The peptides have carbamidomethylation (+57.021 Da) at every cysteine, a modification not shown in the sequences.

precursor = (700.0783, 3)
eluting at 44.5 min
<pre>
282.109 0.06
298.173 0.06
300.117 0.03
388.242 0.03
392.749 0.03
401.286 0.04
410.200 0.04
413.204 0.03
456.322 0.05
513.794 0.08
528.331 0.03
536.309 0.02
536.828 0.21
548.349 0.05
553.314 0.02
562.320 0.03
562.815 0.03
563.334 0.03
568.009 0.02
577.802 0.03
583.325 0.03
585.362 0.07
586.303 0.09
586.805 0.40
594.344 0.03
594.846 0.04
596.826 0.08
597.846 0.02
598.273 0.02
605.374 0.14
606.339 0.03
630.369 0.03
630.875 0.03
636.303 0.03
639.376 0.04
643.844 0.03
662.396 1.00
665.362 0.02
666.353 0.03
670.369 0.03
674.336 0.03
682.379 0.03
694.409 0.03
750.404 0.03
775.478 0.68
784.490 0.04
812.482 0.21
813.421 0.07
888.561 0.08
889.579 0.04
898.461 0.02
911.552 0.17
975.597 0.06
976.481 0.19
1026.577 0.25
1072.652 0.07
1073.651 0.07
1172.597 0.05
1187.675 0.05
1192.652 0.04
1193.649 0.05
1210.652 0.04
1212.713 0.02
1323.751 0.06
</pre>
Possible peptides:
1. KITIENIVDPSIIGGFILR (0.99)
PTMs: none
Elemental formula: C97H164N24O27
Share of listed intensity explained: 72%
Cleavages seen: 12 of 18
Residues whose order the peaks leave open: K1-I4, N6-I7, I17-R19
Peak annotations: 282.109 (DPS-18 internal) | 298.173 (PSI internal) | 300.117 (DPS internal) | 388.242 (y7(2+)) | 401.286 (y3) | 413.204 (DPSI internal) | 456.322 (b4) | 513.794 (b9(2+)) | 536.828 (y10(2+)) | 548.349 (y4) | 553.314 (b10-18(2+)) | 562.320 (b10(2+)) | 585.362 (b5) | 594.344 (y11(2+)) | 594.846 (y11(2+) 13C) | 596.826 (b11-18(2+)) | 605.374 (y5) | 662.396 (y6) | 682.379 (b6-17) | 694.409 (parent-17(3+)) | 775.478 (y7) | 784.490 (a7) | 812.482 (b7) | 888.561 (y8) | 911.552 (b8) | 975.597 (y9) | 1026.577 (b9) | 1072.652 (y10) | 1073.651 (y10 13C) | 1187.675 (y11) | 1192.652 (b11-18) | 1193.649 (b11-17) | 1210.652 (b11) | 1323.751 (b12)

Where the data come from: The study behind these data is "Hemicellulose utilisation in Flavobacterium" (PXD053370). Origin (species): Flavobacterium sp. F52. The sample: material: whole cells; medium: minimal A medium with glucose. Protein cleavage by trypsin. Acquisition was done on Orbitrap Fusion.